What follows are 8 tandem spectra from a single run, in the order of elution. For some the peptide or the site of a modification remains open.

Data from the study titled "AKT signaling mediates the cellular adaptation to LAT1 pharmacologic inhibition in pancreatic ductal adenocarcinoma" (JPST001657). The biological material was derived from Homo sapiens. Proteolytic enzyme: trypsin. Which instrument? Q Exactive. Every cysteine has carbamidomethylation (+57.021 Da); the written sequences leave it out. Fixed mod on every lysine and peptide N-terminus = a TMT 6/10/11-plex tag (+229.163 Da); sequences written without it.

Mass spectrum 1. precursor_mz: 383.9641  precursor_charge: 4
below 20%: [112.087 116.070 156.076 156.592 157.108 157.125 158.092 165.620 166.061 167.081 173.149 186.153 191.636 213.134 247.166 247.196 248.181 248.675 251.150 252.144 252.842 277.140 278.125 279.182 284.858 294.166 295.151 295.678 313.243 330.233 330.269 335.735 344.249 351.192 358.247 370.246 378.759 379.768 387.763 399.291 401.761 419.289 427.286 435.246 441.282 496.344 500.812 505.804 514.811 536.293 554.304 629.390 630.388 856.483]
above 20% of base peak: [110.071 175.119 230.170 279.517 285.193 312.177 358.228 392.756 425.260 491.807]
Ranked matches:
1) QKS(+79.97)PEIHR: 0.99
Modifications: phosphorylation on S3; Elemental formula: C58[13C]8H112N17[15N]2O20P; From protein: Bcl-2-associated transcription factor 1 (BCLAF1, Q9NYF8); Order taken from the database: S3-P4
Fragment matches:
H immonium	110.071
R-NH3 immonium	112.087
y2^2	156.592
y1-H2O	157.108
y1-NH3	158.092
y1	175.119
y3^2	213.134
intact tag	230.170
internal-IH	251.150
y2-H2O	294.166
y2-NH3	295.151
y2	312.177
a1	330.233
b1	358.228
b2^2	358.247
b3-H3PO4^2	392.756
y3	425.260
b4-H3PO4^2	441.282
b5-H3PO4^2	505.804
y4-H2O	536.293
y4	554.304

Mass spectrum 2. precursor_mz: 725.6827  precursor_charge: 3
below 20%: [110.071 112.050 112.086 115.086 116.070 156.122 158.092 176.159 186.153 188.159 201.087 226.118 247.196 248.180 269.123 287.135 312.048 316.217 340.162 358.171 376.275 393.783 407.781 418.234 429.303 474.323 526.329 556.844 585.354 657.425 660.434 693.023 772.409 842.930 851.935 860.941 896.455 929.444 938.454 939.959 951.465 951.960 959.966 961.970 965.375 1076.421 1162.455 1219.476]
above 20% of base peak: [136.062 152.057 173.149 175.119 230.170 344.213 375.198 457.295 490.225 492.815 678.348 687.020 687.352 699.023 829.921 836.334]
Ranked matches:
1) NLKTS(+79.97)QEGSSDDAER: 0.90
2) NLKT(+79.97)SQEGSSDDAER: 0.05
The doubt is over which residue is modified.
Modifications: phosphorylation on S5; Elemental formula: C79[13C]8H146N23[15N]2O37P; From protein: Transcriptional regulator ATRX (ATRX, P46100); Order taken from the database: T4-Q6, G8-D11, A13-E14
Fragment matches for the leading candidate:
R-NH3 immonium	112.086
y1-NH3	158.092
y1	175.119
internal-AE	201.087
intact tag	230.170
y2-NH3	287.135
a1	316.217
b1	344.213
y3-NH3	358.171
y3	375.198
b3^2	407.781
a2	429.303
b2	457.295
y4	490.225
b5-H3PO4^2	492.815
b6-H3PO4^2	556.844
prec-H3PO4^3	693.023
y8	836.334
b12-H3PO4^2	851.935
y9	965.375
y10-NH3	1076.421
y11-H3PO4	1162.455

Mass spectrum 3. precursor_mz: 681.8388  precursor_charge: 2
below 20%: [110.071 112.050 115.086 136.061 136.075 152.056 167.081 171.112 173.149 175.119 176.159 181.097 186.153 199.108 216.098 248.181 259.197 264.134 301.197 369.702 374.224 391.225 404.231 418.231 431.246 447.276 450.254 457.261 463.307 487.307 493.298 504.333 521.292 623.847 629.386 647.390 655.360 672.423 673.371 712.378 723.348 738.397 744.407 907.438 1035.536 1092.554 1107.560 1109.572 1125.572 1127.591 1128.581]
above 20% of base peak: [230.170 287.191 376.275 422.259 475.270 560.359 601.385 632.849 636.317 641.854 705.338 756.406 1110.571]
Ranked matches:
1) GYADS(+79.97)PSK: 0.98
Modifications: phosphorylation on S5; Elemental formula: C51[13C]8H94N11[15N]2O21P; From protein: Adenylyl cyclase-associated protein 1 (CAP1, Q01518); Order taken from the database: none
Fragment matches:
Y immonium	136.075
intact tag	230.170
a1	259.197
b1	287.191
y1	376.275
a2	422.259
b2	450.254
y2	463.307
a3	493.298
b3	521.292
y3	560.359
y4-H3PO4	629.386
prec-H3PO4^2	632.849
b4	636.317
b5-H3PO4	705.338
y5-H3PO4	744.407

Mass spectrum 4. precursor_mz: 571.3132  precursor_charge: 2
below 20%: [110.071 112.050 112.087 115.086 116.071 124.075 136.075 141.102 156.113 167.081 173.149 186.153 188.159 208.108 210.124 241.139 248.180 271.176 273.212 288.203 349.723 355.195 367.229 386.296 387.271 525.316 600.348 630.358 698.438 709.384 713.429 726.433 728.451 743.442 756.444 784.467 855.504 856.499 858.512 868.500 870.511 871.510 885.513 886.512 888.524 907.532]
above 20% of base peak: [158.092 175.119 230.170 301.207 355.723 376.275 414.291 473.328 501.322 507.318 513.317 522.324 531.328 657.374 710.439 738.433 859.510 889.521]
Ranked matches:
1) ALSSS(+79.97)VIR: 0.80
2) ALSS(+79.97)SVIR: 0.15
The doubt is over which residue is modified.
From protein: Neuroguidin (NGDN, Q8NEJ9)
Fragment matches for the leading candidate:
R-NH3 immonium	112.087
y1-NH3	158.092
y1	175.119
intact tag	230.170
y2-NH3	271.176
a1	273.212
y2	288.203
b1	301.207
a2	386.296
y3	387.271
b2	414.291
a3	473.328
b3	501.322
prec-H3PO4^2	522.324
y6-H3PO4	630.358
b5-H3PO4	657.374
y7-H3PO4	743.442
b6-H3PO4	756.444

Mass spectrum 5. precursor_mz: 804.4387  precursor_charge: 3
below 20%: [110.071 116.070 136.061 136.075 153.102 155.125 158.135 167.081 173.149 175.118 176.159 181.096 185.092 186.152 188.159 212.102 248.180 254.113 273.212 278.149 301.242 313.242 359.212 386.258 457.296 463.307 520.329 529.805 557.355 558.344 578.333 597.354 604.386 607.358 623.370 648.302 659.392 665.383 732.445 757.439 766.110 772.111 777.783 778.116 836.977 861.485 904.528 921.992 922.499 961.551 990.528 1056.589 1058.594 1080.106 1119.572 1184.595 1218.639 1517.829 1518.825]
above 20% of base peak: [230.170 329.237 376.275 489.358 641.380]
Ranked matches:
1) VQTT(+79.97)PKVEEEQDLK: 0.99
Modifications: phosphorylation on T4; Elemental formula: C94[13C]12H179N21[15N]3O36P; From protein: Formin-binding protein 4 (FNBP4, Q8N3X1); Order taken from the database: P5-K6
Fragment matches:
intact tag	230.170
a1	301.242
b1	329.237
y1	376.275
b2	457.296
y2	489.358
b3	558.344
y3	604.386
b4-H3PO4	641.380
y4	732.445
y10^2	836.977
y5	861.485
y6	990.528
y7	1119.572
y8	1218.639

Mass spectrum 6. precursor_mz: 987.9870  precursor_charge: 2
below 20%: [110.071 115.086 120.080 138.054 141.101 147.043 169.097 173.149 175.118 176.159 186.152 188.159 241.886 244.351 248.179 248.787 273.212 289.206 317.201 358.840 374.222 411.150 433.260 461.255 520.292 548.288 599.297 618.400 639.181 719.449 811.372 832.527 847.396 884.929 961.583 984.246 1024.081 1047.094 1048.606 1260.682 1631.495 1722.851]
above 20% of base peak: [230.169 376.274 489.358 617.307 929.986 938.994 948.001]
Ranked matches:
1) SGSSS(+79.97)PDSEITELK: 0.98
Modifications: phosphorylation on S5; Elemental formula: C74[13C]8H138N17[15N]2O34P; From protein: CTP synthase 1 (CTPS1, P17812); Order taken from the database: P6-D7
Fragment matches:
intact tag	230.169
a1	289.206
b1	317.201
b2	374.222
y1	376.274
a3	433.260
b3	461.255
y2	489.358
a4	520.292
b4	548.288
b5-H3PO4	617.307
y3	618.400
y4	719.449
y5	832.527
prec-H3PO4^2	938.994
y6	961.583
y7	1048.606
y9	1260.682

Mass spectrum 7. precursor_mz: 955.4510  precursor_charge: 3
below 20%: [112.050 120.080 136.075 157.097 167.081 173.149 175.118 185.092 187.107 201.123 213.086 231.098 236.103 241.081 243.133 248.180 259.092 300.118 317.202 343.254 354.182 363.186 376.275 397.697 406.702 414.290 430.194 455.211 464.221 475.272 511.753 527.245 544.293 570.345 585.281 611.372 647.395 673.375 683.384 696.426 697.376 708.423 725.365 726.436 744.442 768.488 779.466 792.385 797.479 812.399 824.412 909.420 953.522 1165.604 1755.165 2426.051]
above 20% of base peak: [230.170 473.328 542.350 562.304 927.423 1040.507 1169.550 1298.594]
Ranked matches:
1) SASSYSDIEEIATPDSSAPSS(+79.97)PK: 0.95
Modifications: phosphorylation on S21; Elemental formula: C113[13C]8H193N26[15N]2O49P; From protein: Neuron navigator 1 (NAV1, Q8NEY1); Order taken from the database: A2-S3, I11-A18, P19-S21
Fragment matches:
Y immonium	136.075
internal-PS-CO	157.097
internal-PS-H2O	167.081
internal-PS	185.092
internal-PD	213.086
intact tag	230.170
internal-EE-CO	231.098
internal-EE-H2O	241.081
internal-IE	243.133
internal-EE	259.092
internal-PDS	300.118
b1	317.202
y1	376.275
y2	473.328
b3	475.272
y3-H3PO4	542.350
b4-H2O	544.293
b4	562.304
a5	697.376
b5	725.365
y5-H3PO4	726.436
y6-H3PO4	797.479
b6	812.399
y5	824.412
b7-H2O	909.420
b7	927.423
b8	1040.507
b9	1169.550
b10	1298.594

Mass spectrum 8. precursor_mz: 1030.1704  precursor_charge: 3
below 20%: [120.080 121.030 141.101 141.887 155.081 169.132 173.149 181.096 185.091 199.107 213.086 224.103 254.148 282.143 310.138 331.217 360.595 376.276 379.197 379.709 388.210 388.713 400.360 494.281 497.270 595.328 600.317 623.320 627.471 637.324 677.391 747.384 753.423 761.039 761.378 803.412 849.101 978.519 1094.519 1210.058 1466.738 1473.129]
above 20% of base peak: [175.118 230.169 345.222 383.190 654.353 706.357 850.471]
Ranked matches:
1) TYET(+79.97)PPPSPGLDPTFSNQPVPPDAVR: 0.75
2) TYETPPPS(+79.97)PGLDPTFSNQPVPPDAVR: 0.10
3) none of these: 0.15
The doubt is over which residue is modified.
From protein: MAGUK p55 subfamily member 2 (MPP2, Q14168)
Fragment matches for the leading candidate:
F immonium	120.080
internal-PG	155.081
y1	175.118
internal-PT-H2O	181.096
internal-PS	185.091
internal-PT	199.107
internal-DP	213.086
intact tag	230.169
internal-PPS	282.143
internal-PPD	310.138
b1	331.217
y3	345.222
internal-PPPS	379.197
internal-PGLD	383.190
b2	494.281
a3	595.328
b3	623.320
y6-NH3	637.324
y6	654.353
b4-H3PO4	706.357
y7	753.423
b5-H3PO4	803.412
y8	850.471
y9	978.519
b12-H3PO4	1466.738